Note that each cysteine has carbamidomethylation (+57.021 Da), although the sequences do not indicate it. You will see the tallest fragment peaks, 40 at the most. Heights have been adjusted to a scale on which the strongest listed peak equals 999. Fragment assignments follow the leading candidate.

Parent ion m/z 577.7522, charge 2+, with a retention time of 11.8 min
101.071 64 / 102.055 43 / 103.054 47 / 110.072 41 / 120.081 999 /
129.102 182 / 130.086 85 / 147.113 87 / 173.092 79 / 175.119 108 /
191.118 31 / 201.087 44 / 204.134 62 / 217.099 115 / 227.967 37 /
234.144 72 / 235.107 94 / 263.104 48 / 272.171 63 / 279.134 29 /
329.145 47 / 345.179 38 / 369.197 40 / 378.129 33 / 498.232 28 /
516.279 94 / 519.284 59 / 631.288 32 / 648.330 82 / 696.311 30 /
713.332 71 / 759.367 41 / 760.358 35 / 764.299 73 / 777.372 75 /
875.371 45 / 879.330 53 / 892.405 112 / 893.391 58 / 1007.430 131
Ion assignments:
mz,ion
147.11,y1 +K
234.14,y2 +S
519.28,y4 +RE
648.33,y5 +E
777.37,y6 +E
892.41,y7 +D
1007.43,y8 +D
263.10,b2 +FD
378.13,b3 +D
129.10,y1-H2O
130.09,y1-NH3
345.18,y3-H2O
759.37,y6-H2O
875.37,y7-NH3
235.11,a2
102.06,immonium E
120.08,immonium F
Top hit: FDDEERESK (99%)
Precursor mass error: +1.0 ppm | Share of listed intensity explained: 63% | From protein: V-type proton ATPase catalytic subunit A isoform 2 (Vha68-2, Q27331) | Protein positions: 7-15 | Organism: Drosophila melanogaster | Residues whose order the peaks leave open: R6-E7

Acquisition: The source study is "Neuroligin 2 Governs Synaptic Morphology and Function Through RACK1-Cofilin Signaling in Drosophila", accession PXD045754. Sample from Drosophila melanogaster. Experimental condition: extract: affinity pull-down. enzyme=trypsin. How were the spectra acquired? On Q Exactive, using HCD.